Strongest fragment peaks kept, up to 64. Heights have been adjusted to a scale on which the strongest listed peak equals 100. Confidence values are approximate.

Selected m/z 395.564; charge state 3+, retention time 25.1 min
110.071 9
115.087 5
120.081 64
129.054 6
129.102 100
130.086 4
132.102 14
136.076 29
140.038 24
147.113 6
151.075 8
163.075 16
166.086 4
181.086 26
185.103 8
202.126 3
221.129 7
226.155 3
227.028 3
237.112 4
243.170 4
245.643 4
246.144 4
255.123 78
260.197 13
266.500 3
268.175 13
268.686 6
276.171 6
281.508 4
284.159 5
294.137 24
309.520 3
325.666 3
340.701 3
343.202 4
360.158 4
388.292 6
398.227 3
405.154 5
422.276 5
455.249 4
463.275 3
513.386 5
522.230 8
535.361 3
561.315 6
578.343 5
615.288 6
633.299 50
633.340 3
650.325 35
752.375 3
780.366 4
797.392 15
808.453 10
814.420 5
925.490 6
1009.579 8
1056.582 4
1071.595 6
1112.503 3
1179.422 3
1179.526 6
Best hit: KRYSDFKKL (prob. 0.99)
Monoisotopic mass: 1183.6713 Da; Cleavages seen: 5 of 8; From protein: Ribosomal protein S6 kinase delta-1 (RPS6KC1, Q96S38); Protein positions: 52-60; Observed mass: 1183.670 Da; Residues whose order the peaks leave open: R2-D5
Assignments: Imm-F (120.081), y1 (132.102), Imm-Y (136.076), y2-NH3 (243.170), y2 (260.197), b2-NH3 (268.175), b5 2+ (325.666), y3 (388.292), int(RYSD) (522.230), y4 (535.361), b5-NH3 (633.299), b5 (650.325), b6-NH3 (780.366), b6 (797.392), b7 (925.490), y8 (1056.582)

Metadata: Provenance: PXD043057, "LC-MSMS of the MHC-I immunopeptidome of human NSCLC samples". Biological source: Homo sapiens. The sample: material: lung tumor tissue; clinical group: non-small cell lung carcinoma; extract: MHC class I immunoprecipitation (W6/32), eluted peptides. Note that the peptides were measured with no protease digestion. The instrument used was orbitrap.